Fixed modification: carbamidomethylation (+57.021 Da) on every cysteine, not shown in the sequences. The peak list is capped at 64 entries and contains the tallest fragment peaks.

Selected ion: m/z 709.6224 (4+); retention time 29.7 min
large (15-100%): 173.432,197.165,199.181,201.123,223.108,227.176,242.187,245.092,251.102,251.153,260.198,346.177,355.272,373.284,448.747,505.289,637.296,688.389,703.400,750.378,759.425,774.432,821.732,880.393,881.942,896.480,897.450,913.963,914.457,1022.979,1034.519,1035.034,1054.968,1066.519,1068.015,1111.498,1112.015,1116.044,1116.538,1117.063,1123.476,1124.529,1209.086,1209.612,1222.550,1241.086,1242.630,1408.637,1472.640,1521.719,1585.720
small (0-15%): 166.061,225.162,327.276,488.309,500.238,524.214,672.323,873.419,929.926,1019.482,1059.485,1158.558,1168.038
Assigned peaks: y7 = 759.43; y8^2 = 448.75; y9^2 = 505.29; b15^2+i = 914.46; y18^2 = 1066.52; y6 = 688.39; y19^2+i = 1116.54; b15^2 = 913.96; y8 = 896.48; b21^3 = 821.73; y19^2 = 1116.04; y21^2 = 1241.09; b2 = 242.19; y2 = 260.20; y3 = 373.28; y18-CH4SO^2 = 1034.52; b3 = 355.27; b7-NH3 = 774.43; a3 = 327.28; b2-NH3 = 225.16; y4 = 488.31
Putative peptide: KIISYVSEDRPM[Oxidation]YIDIHAAEDLIK, probability 90%
Error: +2.8 ppm
Matched intensity: 42%
Bond coverage: 11 of 23
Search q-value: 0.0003
Species: Fusobacterium nucleatum
Precursor neutral mass: 2834.460 Da

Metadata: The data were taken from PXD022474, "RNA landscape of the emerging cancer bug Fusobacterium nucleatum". Species of origin: Fusobacterium nucleatum subsp. nucleatum ATCC 23726. Recorded for this sample: strain: ATCC 23726. Enzymatic digestion was performed using trypsin. Spectra from Orbitrap Fusion, fragmentation method HCD.